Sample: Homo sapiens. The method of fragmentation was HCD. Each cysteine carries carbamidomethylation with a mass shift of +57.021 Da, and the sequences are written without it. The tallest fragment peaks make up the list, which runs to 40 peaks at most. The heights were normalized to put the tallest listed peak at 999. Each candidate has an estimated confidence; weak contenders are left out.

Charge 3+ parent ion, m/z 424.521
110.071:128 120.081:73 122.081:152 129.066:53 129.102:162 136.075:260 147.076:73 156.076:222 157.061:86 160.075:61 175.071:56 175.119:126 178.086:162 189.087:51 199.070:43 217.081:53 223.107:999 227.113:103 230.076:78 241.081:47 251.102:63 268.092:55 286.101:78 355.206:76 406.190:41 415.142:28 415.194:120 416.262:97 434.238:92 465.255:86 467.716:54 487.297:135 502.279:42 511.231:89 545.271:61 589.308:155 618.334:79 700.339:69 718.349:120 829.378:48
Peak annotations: 156.076 y1, 227.113 y2, 355.206 y3, 502.279 y4, 589.308 y5, 718.349 y6, 467.716 y8²⁺, 511.231 y9²⁺, 251.102 b2, 700.339 y6-H2O, 829.378 y7-H2O, 415.194 y7-H2O²⁺, 223.107 a2, 147.076 internal-SS-CO, 157.061 internal-SS-H2O, 175.071 internal-SS, 189.087 internal-SE-CO, 199.070 internal-SE-H2O, 217.081 internal-SE, 434.238 internal-SFKA, 110.071 imm(H), 120.081 imm(F), 136.075 imm(Y)
Best match: SYSSEESFKAH, near certain
Mods: none; Share of listed intensity explained: 67%; Backbone bonds with an ion: 8 of 10; Source protein: Zinc finger protein 408 (ZNF408, Q9H9D4); Measured neutral mass: 1270.541 Da; Residues whose order the peaks leave open: S1-Y2, S4-E5